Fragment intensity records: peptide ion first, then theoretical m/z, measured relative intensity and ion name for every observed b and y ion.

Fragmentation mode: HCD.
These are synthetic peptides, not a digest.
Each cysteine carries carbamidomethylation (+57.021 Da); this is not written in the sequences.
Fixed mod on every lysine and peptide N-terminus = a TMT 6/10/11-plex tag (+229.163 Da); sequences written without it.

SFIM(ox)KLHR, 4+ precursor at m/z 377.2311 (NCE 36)
156.593 [4](y2^2+) 175.119 [46](y1) 213.135 [2](y3^2+) 312.178 [23](y2)
317.202 [78](b1) 391.764 [29](y4^2+) 425.262 [20](y3) 464.271 [100](b2)
465.281 [31](y5^2+) 541.328 [2](b5^2+) 577.355 [26](b3)

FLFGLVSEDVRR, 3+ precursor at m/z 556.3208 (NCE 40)
166.114 [3](y2^2+) 175.119 [85](y1) 215.648 [100](y3^2+) 273.161 [16](y4^2+)
331.220 [3](y2) 337.683 [3](y5^2+) 377.239 [46](b1) 381.199 [11](y6^2+)
430.288 [15](y3) 430.733 [9](y7^2+) 487.275 [3](y8^2+) 490.323 [56](b2)
515.786 [4](y9^2+) 545.315 [6](y4) 589.320 [6](y10^2+) 637.391 [23](b3)
645.862 [6](y11^2+) 674.358 [3](y5) 694.413 [90](b4) 746.922 [3](b11^2+)
761.390 [10](y6) 807.497 [26](b5) 860.458 [3](y7) 906.565 [4](b6)
993.597 [1](b7) 1030.564 [2](y9) 1177.632 [2](y10) 1237.667 [3](b9)

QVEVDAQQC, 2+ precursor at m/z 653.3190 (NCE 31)
179.048 [29](y1) 307.107 [13](y2) 358.229 [10](b1) 457.297 [13](b2)
586.340 [47](b3) 685.408 [34](b4) 800.435 [100](b5) 871.472 [57](b6)
999.531 [56](b7) 1127.589 [14](b8)

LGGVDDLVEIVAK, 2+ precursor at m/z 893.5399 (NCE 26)
343.254 [78](b1) 376.276 [69](y1) 400.276 [13](b2) 447.313 [82](y2)
457.297 [6](b3) 546.381 [49](y3) 556.366 [23](b4) 659.465 [33](y4)
671.393 [95](b5) 722.416 [4](y12^2+) 786.419 [100](b6) 788.508 [32](y5)
887.576 [20](y6) 899.504 [21](b7) 998.572 [22](b8) 1000.660 [61](y7)
1115.687 [35](y8) 1127.615 [22](b9) 1230.714 [9](y9) 1240.699 [16](b10)
1339.767 [14](b11) 1410.804 [9](b12) 1443.826 [10](y12)

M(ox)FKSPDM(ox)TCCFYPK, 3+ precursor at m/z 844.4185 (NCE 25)
237.168 [2](y2^2+) 376.276 [9](y1) 377.206 [6](b1) 441.270 [6](b3^2+)
473.328 [90](y2) 484.786 [10](b4^2+) 552.264 [3](y6^2+) 590.825 [100](b6^2+)
636.392 [26](y3) 664.343 [7](b7^2+) 714.867 [11](b8^2+) 782.346 [9](y10^2+)
783.460 [16](y4) 794.882 [20](b9^2+) 874.898 [16](b10^2+) 943.491 [14](y5)
948.432 [26](b11^2+) 968.564 [5](b4) 1004.491 [6](y12^2+) 1029.964 [57](b12^2+)
1078.025 [9](y13^2+) 1103.521 [12](y6) 1204.569 [8](y7) 1351.605 [31](y8)
1428.727 [2](b8)

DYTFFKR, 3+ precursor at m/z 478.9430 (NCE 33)
175.119 [68](y1) 266.692 [4](y2^2+) 340.226 [6](y3^2+) 345.197 [46](b1)
413.760 [10](y4^2+) 508.260 [23](b2) 532.377 [1](y2) 545.816 [100](y6^2+)
609.308 [42](b3) 630.855 [71](b6^2+) 756.377 [17](b4) 903.445 [3](b5)

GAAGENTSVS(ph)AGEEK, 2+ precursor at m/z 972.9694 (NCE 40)
287.192 [43](b1) 358.229 [61](b2) 376.276 [100](y1) 429.266 [49](b3)
486.287 [31](b4) 505.318 [61](y2) 615.330 [42](b5) 634.361 [14](y3)
691.382 [41](y4) 729.373 [45](b6) 762.419 [28](y5) 830.421 [33](b7)
917.453 [36](b8)

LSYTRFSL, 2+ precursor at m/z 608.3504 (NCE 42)
132.102 [22](y1) 219.134 [40](y2) 343.254 [67](b1) 366.202 [5](y3)
425.753 [74](b5^2+) 430.286 [84](b2) 499.287 [8](b6^2+) 522.303 [15](y4)
542.803 [23](b7^2+) 593.350 [100](b3) 623.351 [13](y5) 694.397 [42](b4)
786.414 [11](y6) 873.446 [62](y7)

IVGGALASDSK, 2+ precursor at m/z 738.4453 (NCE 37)
343.254 [97](b1) 376.276 [21](y1) 442.323 [38](b2) 463.308 [100](y2)
499.344 [14](b3) 556.366 [17](b4) 578.335 [11](y3) 627.403 [32](b5)
665.367 [21](y4) 736.404 [25](y5) 740.487 [23](b6) 811.524 [13](b7)
849.488 [12](y6) 898.556 [4](b8) 920.525 [4](y7) 977.547 [9](y8)
1013.583 [16](b9) 1034.568 [21](y9) 1133.636 [21](y10)

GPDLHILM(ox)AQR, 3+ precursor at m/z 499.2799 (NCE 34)
175.119 [7](y1) 287.192 [2](b1) 303.178 [2](y2) 317.671 [1](y5^2+)
374.215 [7](y3) 375.211 [58](b5^2+) 431.753 [12](b6^2+) 442.742 [9](y7^2+)
488.295 [2](b7^2+) 499.271 [100](b3) 521.250 [7](y4) 561.813 [2](b8^2+)
605.324 [1](y10^2+) 612.355 [61](b4) 634.334 [23](y5) 747.418 [14](y6)
749.414 [8](b5) 884.477 [1](y7)